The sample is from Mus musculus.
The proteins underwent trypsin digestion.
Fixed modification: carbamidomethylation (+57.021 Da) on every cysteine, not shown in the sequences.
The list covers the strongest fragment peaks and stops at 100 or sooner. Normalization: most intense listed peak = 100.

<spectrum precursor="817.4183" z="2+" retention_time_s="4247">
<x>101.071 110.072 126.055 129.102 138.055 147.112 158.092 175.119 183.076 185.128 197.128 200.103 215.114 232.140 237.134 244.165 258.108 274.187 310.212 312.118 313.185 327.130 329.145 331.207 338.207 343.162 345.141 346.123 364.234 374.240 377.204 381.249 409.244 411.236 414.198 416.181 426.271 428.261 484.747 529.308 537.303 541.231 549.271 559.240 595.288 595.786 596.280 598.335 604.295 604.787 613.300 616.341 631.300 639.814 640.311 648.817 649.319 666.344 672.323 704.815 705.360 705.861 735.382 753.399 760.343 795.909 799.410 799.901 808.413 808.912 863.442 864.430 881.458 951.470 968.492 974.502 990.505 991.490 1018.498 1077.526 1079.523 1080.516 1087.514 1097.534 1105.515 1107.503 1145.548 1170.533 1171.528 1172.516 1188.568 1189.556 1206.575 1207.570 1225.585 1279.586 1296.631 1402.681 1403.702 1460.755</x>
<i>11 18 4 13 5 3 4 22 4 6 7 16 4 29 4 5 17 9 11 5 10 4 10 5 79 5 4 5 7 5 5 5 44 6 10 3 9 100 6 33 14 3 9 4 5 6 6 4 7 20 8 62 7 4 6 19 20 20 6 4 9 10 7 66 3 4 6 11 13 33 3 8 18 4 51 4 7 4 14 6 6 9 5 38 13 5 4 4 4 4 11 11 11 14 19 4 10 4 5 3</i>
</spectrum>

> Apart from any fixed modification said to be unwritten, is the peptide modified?
Yes. What should be reported: cyclisation to pyroglutamate on the N-terminus.

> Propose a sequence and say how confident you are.
[Gln->pyro-Glu]-QLLAQESQHSTPVGR
P(correct): 99%

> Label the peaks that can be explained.
imm Q (101.071), imm H (110.072), y1-NH3 (158.092), y1 (175.119), LA internal (185.128), a2 (197.128), AQ internal (200.103), y2-NH3 (215.114), y2 (232.140), QE internal (258.108), a3 (310.212), LAQ internal (313.185), QES-H2O internal (327.130), AQE internal (329.145), y3 (331.207), b3 (338.207), QES internal (345.141), y7++ (377.204), a4 (381.249), b4 (409.244), y4-NH3 (411.236), LLAQ internal (426.271), y4 (428.261), y9++ (484.747), y5 (529.308), b5 (537.303), y10++ (549.271), y6-H2O (598.335), y11-H2O++ (604.295), y11-NH3++ (604.787), y11++ (613.300), y6 (616.341), y12-H2O++ (639.814), y12-H2O++ isotope (640.311), y12++ (648.817), b6-NH3 (649.319), b6 (666.344), y13++ (705.360), y13++ isotope (705.861), y7-H2O (735.382), y7 (753.399), prec-H2O++ (808.413), prec-NH3++ (808.912), y8-NH3 (864.430), y8 (881.458), y9-NH3 (951.470), y9 (968.492), a9 (990.505), b9 (1018.498), y10-H2O (1079.523), y10-NH3 (1080.516), b10-H2O (1087.514), y10 (1097.534), b11-H2O (1188.568), b11-NH3 (1189.556), b11 (1206.575), y11-H2O (1207.570), y11 (1225.585), y12 (1296.631)

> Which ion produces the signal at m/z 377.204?
Peak at m/z 377.204, assigned y7++: the last 7 residues (HSTPVGR), charge 2+.

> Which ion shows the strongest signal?
That peak, m/z 428.261, is y4: the last 4 residues (PVGR), charge 1+.